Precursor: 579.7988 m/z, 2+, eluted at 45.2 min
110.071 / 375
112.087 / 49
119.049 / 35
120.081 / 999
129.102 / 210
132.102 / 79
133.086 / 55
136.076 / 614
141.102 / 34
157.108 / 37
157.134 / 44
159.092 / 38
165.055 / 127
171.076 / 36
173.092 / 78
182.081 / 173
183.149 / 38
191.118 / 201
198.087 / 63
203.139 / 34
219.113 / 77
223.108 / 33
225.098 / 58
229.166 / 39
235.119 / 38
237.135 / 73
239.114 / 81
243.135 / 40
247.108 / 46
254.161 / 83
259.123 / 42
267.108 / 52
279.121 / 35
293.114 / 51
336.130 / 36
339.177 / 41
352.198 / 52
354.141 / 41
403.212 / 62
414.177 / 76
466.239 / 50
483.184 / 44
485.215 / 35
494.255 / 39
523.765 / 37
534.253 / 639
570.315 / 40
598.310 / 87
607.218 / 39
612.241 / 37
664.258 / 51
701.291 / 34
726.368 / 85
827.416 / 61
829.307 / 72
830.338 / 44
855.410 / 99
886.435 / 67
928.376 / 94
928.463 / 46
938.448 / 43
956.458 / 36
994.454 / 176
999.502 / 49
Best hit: RPASWQETAL (0.90)
PTMs: none
Elemental formula: C51H79N15O16
Error: +0.1 ppm
Share of listed intensity explained: 13%
From protein: C-Jun-amino-terminal kinase-interacting protein 2 (MAPK8IP2, Q13387)
Location: 162-171
Protein's organism: Homo sapiens
Neutral mass: 1157.583 Da
Residues whose order the peaks leave open: R1-P2, A3-W5
Assignments:
| m/z | ion |
|---|---|
| 112.09 | imm(R-NH3) |
| 132.10 | y1 |
| 159.09 | imm(W) |
| 203.14 | y2 |
| 237.14 | b2-NH3 |
| 254.16 | b2 |
| 570.32 | a5 |
| 598.31 | b5 |
| 726.37 | b6 |
| 827.42 | a7 |
| 855.41 | b7 |
| 928.46 | a8 |
| 938.45 | b8-H2O |
| 956.46 | b8 |

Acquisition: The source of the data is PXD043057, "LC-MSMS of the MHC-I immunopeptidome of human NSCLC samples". Material from Homo sapiens was analysed. Sample conditions: material: lung tumor tissue; clinical group: non-small cell lung carcinoma; extract: MHC class I immunoprecipitation (W6/32), eluted peptides. Keep in mind that nobody digested this sample with a protease before measuring it. Mass spectrometer used: orbitrap.